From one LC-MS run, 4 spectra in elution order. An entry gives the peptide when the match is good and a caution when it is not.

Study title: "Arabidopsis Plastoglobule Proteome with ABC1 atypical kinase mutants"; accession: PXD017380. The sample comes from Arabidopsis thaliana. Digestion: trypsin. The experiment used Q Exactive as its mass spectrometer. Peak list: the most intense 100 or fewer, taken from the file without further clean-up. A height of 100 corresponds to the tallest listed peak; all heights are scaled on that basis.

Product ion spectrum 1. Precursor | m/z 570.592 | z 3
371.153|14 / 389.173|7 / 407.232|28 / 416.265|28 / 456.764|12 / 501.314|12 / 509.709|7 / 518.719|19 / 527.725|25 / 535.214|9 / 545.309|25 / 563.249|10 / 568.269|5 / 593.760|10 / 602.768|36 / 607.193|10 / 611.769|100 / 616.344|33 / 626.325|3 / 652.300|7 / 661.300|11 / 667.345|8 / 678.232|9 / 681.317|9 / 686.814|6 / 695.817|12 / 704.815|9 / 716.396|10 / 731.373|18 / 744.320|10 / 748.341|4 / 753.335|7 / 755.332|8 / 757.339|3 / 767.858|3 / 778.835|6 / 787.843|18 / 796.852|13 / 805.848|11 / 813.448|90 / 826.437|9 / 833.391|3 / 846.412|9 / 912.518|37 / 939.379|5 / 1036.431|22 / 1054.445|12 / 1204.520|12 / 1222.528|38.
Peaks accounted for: y3 +QLR = 416.265; y4 +E = 545.309; y5 +A = 616.344; y6 +D = 731.373; y9 +PSD[+23.9581] = 1054.445; y9^2+ = 527.725; y10^2+ +A = 563.249; y11 +P = 1222.528; y11^2+ = 611.769; y12^2+ +V = 661.300; y13^2+ +S = 704.815; y15^2+ +SD = 805.848; b4 = 389.173; y8-H2O = 939.379; y9-H2O = 1036.431; y9-H2O^2+ = 518.719; y11-H2O = 1204.520; y11-H2O^2+ = 602.768; y12-H2O^2+ = 652.300; y13-H2O^2+ = 695.817; y14-H2O^2+ = 753.335; y15-H2O^2+ = 796.852; b4-H2O = 371.153; int. PAPSD[+23.9581]D = 607.193
Candidate: VSDSVPAPSDDAEQLR plus an aluminium ion in place of three protons (+23.958 Da), site not determined
Reliability: strong, 90%

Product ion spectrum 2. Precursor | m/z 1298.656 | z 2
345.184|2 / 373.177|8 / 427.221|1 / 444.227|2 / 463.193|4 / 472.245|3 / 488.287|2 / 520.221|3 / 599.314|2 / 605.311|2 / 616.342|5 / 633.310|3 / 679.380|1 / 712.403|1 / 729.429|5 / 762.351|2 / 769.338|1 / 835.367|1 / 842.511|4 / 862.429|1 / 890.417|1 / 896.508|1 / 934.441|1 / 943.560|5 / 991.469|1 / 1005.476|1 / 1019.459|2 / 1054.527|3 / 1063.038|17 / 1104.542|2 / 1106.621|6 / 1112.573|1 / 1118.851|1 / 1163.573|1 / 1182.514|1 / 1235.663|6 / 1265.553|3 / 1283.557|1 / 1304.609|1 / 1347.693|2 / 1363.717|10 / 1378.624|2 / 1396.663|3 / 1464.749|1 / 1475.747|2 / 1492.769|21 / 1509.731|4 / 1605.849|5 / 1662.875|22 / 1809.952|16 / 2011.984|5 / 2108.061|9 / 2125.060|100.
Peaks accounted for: y4 = 488.287; y5 +Q = 616.342; y6 +L = 729.429; y7 +L = 842.511; y8 +T = 943.560; y9 +Y = 1106.621; y10 +E = 1235.663; y11 +Q = 1363.717; y12 +E = 1492.769; y13 +I = 1605.849; y14 +G = 1662.875; y15 +F = 1809.952; y17 +PW[+31.9898] = 2125.060; y17^2+ = 1063.038; y18^2+ +V = 1112.573; b4 = 373.177; b5 +V = 472.245; b8 +PW[+31.9898]F = 934.441; b10 +GI = 1104.542; y5-NH3 = 599.314; y6-NH3 = 712.403; y12-NH3 = 1475.747; y17-NH3 = 2108.061; y17-NH3^2+ = 1054.527; int. PW[+31.9898]FG = 520.221; int. PW[+31.9898]FGIE = 762.351
Candidate: VSGEVPW[+31.9898]FGIEQEYTLLQQNVK
Reliability: strong, 90%
Mods: dioxidation on W7
Elemental formula: C118H178N28O38
Cleavages seen: 14 of 21

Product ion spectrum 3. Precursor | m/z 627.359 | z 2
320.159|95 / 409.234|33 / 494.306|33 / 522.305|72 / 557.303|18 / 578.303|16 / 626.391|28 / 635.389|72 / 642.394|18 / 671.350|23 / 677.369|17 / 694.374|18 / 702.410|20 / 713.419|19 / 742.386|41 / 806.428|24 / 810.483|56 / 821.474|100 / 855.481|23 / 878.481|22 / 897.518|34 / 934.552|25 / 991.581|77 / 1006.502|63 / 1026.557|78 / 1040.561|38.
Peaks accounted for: y3 +GPF = 320.159; b5 = 522.305; b6 +L = 635.389; b7 +W = 821.474; b8 +L = 934.552; b9 +G = 991.581; a5 = 494.306
Candidate: IASHLLWLGPF
Reliability: very strong, 99%
Mods: none
Elemental formula: C63H92N14O13
Cleavages seen: 5 of 10
Peptide ends: one end was not made by the enzyme

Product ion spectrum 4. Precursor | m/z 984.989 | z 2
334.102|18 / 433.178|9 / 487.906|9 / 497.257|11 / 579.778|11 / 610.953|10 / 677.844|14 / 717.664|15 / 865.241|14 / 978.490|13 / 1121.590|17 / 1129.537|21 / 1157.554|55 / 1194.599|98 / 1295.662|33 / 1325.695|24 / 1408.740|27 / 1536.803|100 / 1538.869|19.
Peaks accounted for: y9 = 1194.599; y10 +T = 1295.662; y11 +L = 1408.740; y13 +GA = 1536.803; b3 +AM[+15.9949]D = 334.102; b4 +V = 433.178; b13-CH4SO = 1325.695
Candidate: AM[+15.9949]DVGALTPFLWAFEER
Reliability: moderate, 80%